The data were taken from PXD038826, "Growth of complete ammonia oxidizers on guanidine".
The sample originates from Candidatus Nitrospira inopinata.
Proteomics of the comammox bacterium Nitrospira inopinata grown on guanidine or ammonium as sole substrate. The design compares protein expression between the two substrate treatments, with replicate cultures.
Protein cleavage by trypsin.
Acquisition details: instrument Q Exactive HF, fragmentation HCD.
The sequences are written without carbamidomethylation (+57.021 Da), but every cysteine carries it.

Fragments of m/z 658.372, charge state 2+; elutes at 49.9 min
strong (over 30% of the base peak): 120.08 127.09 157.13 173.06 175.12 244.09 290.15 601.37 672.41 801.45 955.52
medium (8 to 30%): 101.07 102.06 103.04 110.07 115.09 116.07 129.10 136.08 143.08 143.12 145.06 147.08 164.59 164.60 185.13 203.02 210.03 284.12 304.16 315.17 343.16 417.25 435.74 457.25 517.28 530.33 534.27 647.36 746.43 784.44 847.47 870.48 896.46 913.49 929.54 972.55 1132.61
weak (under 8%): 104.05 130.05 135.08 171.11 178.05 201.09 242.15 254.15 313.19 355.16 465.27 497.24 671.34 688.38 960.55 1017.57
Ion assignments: {"175.12": "y(1)", "304.16": "y(2)", "534.27": "y(4)", "647.36": "y(5)", "746.43": "y(6)", "847.47": "y(7)", "960.55": "y(8)", "1017.57": "y(9)", "185.13": "b(2)", "157.13": "a(2)", "102.06": "immonium E", "104.05": "immonium M"}
Assignment: LANGLTVLMVER
Confidence: 0.90
Monoisotopic mass: 1314.7330 Da
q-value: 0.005
From protein: Putative Peptidase M16 (NITINOP_1496, A0A0S4KQ42)
Taxon: Candidatus Nitrospira
Residues the ladder does not order: L1-A2, M9-V10